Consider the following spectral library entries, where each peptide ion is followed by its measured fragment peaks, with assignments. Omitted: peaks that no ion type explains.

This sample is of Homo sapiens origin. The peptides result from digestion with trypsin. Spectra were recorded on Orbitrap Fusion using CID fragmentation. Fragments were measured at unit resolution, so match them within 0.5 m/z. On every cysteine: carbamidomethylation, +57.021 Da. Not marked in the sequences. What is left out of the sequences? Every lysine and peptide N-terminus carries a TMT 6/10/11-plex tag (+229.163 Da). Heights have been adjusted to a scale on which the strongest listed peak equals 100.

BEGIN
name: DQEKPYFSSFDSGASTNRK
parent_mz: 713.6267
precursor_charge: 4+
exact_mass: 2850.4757
898.8 = 100 "y14 2+"
902.1 = 59 "b11 2+"
525.4 = 39 "y8 2+"
947.2 = 31 "y15 2+"
892.9 = 28 "b11-H2O 2+"
684.1 = 24 "b7 2+"
751.0 = 18 "y16 3+"
480.3 = 14 "b4 2+"
602.4 = 13 "b3"
817.1 = 12 "y13 2+"
610.4 = 8 "b6 2+"
762.0 = 6 "b9-H2O 2+"
730.4 = 6 "y4-NH3"
1049.7 = 5 "y8"
844.5 = 5 "b10 2+"
473.4 = 5 "b2"
656.4 = 5 "y10 2+"
END
Reliability: confident, 99%

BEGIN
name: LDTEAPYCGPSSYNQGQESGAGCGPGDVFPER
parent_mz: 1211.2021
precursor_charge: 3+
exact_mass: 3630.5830
759.5 = 100 "b5"
1437.4 = 88 "y27 2+"
1190.6 = 72 "y11"
1179.7 = 66 "b8"
1607.5 = 65 "b29-H2O 2+"
1019.6 = 64 "b7"
1616.4 = 61 "b29 2+"
688.4 = 43 "b4"
548.3 = 37 "y4"
1318.6 = 37 "y13"
973.5 = 34 "y9"
760.4 = 33 "b5 M+1"
401.2 = 31 "y3"
1473.0 = 30 "y28 2+"
1420.8 = 26 "b11"
1542.9 = 25 "b28 2+"
1670.7 = 23 "b13"
1191.5 = 22 "y11 M+1"
860.6 = 21 "y17 2+"
1180.5 = 20 "b8 M+1"
924.8 = 20 "y18 2+"
1319.7 = 19 "y13 M+1"
1020.7 = 19 "b7 M+1"
647.4 = 14 "y5"
981.7 = 14 "y19 2+"
1186.1 = 14 "b20 2+"
1114.0 = 14 "b18 2+"
916.4 = 13 "y8"
1912.8 = 13 "b15"
1157.8 = 13 "b19 2+"
1227.0 = 11 "y24 2+"
END
Reliability: confident, 99%

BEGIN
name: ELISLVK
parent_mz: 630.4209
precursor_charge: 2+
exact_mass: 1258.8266
675.5 = 100 "y4"
472.3 = 86 "b2"
585.4 = 83 "b3"
788.6 = 67 "y5"
376.3 = 64 "y1"
901.7 = 54 "y6"
884.6 = 51 "b6"
359.2 = 47 "b1"
475.4 = 41 "y2"
676.4 = 37 "y4 M+1"
621.5 = 36 "precursor-H2O 2+"
672.5 = 28 "b4"
785.6 = 28 "b5"
473.3 = 27 "b2 M+1"
902.7 = 25 "y6 M+1"
588.4 = 22 "y3"
586.4 = 21 "b3 M+1"
789.6 = 20 "y5 M+1"
331.3 = 19 "a1"
885.6 = 16 "b6 M+1"
767.5 = 16 "b5-H2O"
444.5 = 14 "a2"
377.3 = 12 "y1 M+1"
557.4 = 11 "a3"
673.5 = 11 "b4 M+1"
476.4 = 10 "y2 M+1"
360.2 = 8 "b1 M+1"
589.4 = 7 "y3 M+1"
867.5 = 6 "b6-NH3"
END
Reliability: confident, 99%